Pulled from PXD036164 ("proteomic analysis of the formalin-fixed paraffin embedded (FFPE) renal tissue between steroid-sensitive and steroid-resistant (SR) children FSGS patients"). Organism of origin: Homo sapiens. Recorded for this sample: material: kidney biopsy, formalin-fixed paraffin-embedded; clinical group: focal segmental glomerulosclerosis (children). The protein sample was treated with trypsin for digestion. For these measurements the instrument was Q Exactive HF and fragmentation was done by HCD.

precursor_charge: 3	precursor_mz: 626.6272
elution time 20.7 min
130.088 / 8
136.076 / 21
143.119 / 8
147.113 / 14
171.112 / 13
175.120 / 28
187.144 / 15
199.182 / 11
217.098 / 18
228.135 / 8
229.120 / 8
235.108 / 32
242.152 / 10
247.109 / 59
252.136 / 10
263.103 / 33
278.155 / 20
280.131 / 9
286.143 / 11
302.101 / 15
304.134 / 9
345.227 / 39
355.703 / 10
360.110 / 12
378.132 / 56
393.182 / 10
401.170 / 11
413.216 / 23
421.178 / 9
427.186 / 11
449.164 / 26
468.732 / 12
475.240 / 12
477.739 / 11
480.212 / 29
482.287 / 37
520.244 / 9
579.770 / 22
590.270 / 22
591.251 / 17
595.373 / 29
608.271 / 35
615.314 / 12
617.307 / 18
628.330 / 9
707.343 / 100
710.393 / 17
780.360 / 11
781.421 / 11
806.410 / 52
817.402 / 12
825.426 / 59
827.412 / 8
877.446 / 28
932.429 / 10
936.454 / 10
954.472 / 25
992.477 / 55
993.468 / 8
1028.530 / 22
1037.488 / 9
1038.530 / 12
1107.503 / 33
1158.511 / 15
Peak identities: 175.120 (y1), 475.240 (y3), 590.270 (y4), 932.429 (y7), 1158.511 (y9), 579.770 (y9^2+), 817.402 (b7), 136.076 (Y immonium)
Proposed sequence: [+57.0215]-YMGLPTPEDNLDHYR
Chance of being right: 35%